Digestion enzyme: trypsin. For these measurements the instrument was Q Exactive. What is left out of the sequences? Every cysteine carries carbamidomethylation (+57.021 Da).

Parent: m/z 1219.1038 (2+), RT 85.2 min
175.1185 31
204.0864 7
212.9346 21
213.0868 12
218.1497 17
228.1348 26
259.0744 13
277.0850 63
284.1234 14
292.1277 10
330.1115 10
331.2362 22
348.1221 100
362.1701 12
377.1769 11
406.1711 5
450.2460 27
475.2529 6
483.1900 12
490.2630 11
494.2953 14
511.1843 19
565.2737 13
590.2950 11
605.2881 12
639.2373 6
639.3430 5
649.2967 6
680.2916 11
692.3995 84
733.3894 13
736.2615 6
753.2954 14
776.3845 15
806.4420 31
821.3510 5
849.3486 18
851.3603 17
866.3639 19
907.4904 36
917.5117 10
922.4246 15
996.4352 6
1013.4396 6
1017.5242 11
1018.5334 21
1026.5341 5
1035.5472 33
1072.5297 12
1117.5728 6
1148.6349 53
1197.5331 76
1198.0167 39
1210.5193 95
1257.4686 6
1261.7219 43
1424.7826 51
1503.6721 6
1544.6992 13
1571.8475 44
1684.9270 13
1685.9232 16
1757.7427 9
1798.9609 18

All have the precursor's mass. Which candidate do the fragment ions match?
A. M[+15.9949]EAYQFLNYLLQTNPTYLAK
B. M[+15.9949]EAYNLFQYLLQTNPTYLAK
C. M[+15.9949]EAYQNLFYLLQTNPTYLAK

C - M[+15.9949]EAYQNLFYLLQTNPTYLAK. b and y ions that find a matching peak: 16 for A, 14 for B and 20 for C.

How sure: high
Fragment matches:
213.09	b2-CH4SO
218.15	y2
228.13	internal NL
259.07	b2-H2O
277.09	b2
284.12	b3-CH4SO
292.13	internal YQ
330.11	b3-H2O
331.24	y3
348.12	b3
362.17	internal PTY
406.17	internal YQN
475.25	internal PTYL
483.19	a4
494.30	y4
511.18	b4
639.24	b5
692.40	y6
736.26	b6-NH3
753.30	b6
806.44	y7
849.35	b7-NH3
866.36	b7
907.49	y8
1013.44	b8
1017.52	y9-H2O
1018.53	y9-NH3
1035.55	y9
1148.63	y10
1261.72	y11
1424.78	y12
1571.85	y13
1684.93	y14
1685.92	y14 13C
1798.96	y15